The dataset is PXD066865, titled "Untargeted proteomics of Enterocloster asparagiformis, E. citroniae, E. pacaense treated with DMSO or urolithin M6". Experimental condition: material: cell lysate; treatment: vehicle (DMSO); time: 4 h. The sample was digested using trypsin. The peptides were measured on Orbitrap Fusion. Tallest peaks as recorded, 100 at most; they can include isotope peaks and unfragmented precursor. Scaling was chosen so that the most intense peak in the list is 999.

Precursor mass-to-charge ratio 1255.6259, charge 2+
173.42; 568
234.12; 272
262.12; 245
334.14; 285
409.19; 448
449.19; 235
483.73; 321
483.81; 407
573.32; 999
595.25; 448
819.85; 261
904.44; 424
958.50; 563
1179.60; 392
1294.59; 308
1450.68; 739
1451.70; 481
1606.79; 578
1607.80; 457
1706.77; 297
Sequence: NFFGEPLVGVGVDSGDLSFPSLEK - good, 90%
Mods: none | Monoisotopic mass: 2509.2377 Da | Precursor mass error: -0.2 ppm | Matched intensity: 79% | Bond coverage: 8 of 23 | Organism: Enterocloster citroniae | Observed mass: 2509.237 Da | Stretches of unproven order: N1-F2, G4-E5, P6-V8, G9-V10, G11-V12, S14-F19, P20-K24
Peak labels:
573.32	y5
1450.68	y14
1606.79	y16
958.50	y19++
1451.70	y14 M+1
1607.80	y16 M+1
409.19	b3
595.25	b5
904.44	b8
1179.60	y11
1294.59	y12
334.14	FGE internal
234.12	a2
262.12	b2
449.19	b4-NH3